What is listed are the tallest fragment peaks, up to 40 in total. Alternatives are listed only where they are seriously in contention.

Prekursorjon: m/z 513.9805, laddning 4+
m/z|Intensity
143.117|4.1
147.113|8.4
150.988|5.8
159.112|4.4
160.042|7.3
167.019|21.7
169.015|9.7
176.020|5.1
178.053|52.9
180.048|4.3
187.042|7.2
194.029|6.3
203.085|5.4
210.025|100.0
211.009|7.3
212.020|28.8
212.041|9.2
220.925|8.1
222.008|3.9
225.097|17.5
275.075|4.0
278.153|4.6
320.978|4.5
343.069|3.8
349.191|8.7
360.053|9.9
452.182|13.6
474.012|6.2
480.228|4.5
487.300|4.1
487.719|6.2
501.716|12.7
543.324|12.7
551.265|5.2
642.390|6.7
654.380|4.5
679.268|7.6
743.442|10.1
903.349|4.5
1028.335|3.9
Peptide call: SHPDVHDDVLEEEAMAMK, probability 0.90
Modifications: none
Theoretical neutral mass: 2051.8928 Da
Mass error: +0.0 ppm
Share of listed intensity explained: 18%
Stretches of unproven order: S1-H2, P3-D8, L10-E13
Fragment matches:
m/z 147.113: y1
m/z 278.153: y2
m/z 349.191: y3
m/z 480.228: y4
m/z 551.265: y5
m/z 225.097: b2
m/z 903.349: b8
m/z 452.182: b8++
m/z 501.716: b9++

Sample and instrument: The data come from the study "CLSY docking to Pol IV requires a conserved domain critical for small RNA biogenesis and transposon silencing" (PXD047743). The sample analysed here came from Arabidopsis thaliana. Immunoprecipitation and mass spectrometry of Pol IV complexes from Arabidopsis flowers. NRPD1-3xFLAG variants (wild type, CYC to AAA, YPMF to AAAA) were expressed in nrpd1-3 mutants to test association with CLSY proteins. Non-transgenic wild type controls were used for CLSY IPs. The sample: material: flowers, immunoprecipitated. Enzyme used for proteolysis: trypsin. Which instrument? Q Exactive.